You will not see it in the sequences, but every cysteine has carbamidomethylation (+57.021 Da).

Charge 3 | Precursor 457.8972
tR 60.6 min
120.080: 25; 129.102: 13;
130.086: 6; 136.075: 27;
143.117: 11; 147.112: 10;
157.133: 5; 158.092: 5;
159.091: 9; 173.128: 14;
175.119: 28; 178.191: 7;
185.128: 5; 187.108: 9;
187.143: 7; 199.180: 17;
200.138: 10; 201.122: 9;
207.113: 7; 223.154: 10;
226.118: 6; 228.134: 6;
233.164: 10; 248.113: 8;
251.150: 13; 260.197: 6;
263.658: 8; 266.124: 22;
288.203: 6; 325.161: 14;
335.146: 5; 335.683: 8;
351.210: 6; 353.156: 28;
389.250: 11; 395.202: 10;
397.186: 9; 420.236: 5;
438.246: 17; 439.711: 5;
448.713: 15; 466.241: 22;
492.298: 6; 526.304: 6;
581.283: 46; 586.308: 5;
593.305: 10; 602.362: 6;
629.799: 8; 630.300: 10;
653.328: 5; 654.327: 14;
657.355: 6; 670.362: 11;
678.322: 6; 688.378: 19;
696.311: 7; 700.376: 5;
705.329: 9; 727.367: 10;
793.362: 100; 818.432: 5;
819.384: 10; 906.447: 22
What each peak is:
175.119 y1
395.202 y3
581.283 y4
696.311 y5
793.362 y6
397.186 y6²⁺
906.447 y7
629.799 y11²⁺
201.122 b2
466.241 b5
158.092 y1-NH3
173.128 a2
438.246 a5
266.124 int(GAH)
353.156 int(SGAH)
136.075 imm. Y
159.091 imm. W
630.300 y11²⁺ iso1
Rank 1: LSGAHLPDWGYR [0.99]
Elemental formula: C63H90N18O17
Calculated mass: 1370.6731 Da
Precursor error: -2.4 ppm
Share of listed intensity explained: 49%
Bonds covered: 8 of 11
Species: Homo sapiens
Measured neutral mass: 1370.670 Da
Order not fixed by the main ion series: G3-H5, G10-Y11

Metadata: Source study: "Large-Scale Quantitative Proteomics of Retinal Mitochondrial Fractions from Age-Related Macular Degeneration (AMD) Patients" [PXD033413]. This sample is of Homo sapiens origin. Sample details: material: retinal pigment epithelium, organelle-enriched fraction; clinical group: early AMD (Minnesota Grading System stage 2). Protein digestion was performed with trypsin. The data come from Orbitrap Fusion Lumos.